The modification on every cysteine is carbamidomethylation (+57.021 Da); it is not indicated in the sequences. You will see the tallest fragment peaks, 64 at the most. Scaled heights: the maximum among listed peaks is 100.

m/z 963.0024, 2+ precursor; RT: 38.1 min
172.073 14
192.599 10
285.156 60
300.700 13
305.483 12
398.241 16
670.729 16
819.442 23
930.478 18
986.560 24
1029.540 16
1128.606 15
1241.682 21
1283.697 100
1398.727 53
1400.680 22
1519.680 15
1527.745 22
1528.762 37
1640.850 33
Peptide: NGILEDPAESELIAAGAVR 90%
Formula: C82H137N23O30 | Error: +0.0 ppm | Share of listed intensity explained: 56% | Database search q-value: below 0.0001 | Protein match: Glycerol kinase (glpK1, A0A0D8FUZ7) | Residues: 303-321 | Neutral mass: 1923.990 Da | Order not shown by the fragments: N1-G2, P7-E9, S10-R19
Peak labels:
172.073 14 b2
192.599 10 unassigned
285.156 60 b3
300.700 13 unassigned
305.483 12 unassigned
398.241 16 b4
670.729 16 unassigned
819.442 23 unassigned
930.478 18 unassigned
986.560 24 y10
1029.540 16 unassigned
1128.606 15 unassigned
1241.682 21 unassigned
1283.697 100 y13
1398.727 53 y14
1400.680 22 unassigned
1519.680 15 unassigned
1527.745 22 unassigned
1528.762 37 unassigned
1640.850 33 y16

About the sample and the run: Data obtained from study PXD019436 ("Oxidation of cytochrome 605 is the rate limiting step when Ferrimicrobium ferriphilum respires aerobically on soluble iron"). Source species: Ferrimicrobium acidiphilum DSM 19497. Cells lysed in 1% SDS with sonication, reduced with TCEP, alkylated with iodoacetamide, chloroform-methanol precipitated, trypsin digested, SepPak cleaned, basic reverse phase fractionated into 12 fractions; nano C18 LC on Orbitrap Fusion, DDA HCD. Digestion enzyme: trypsin. How were the spectra acquired? On Orbitrap Fusion, using HCD.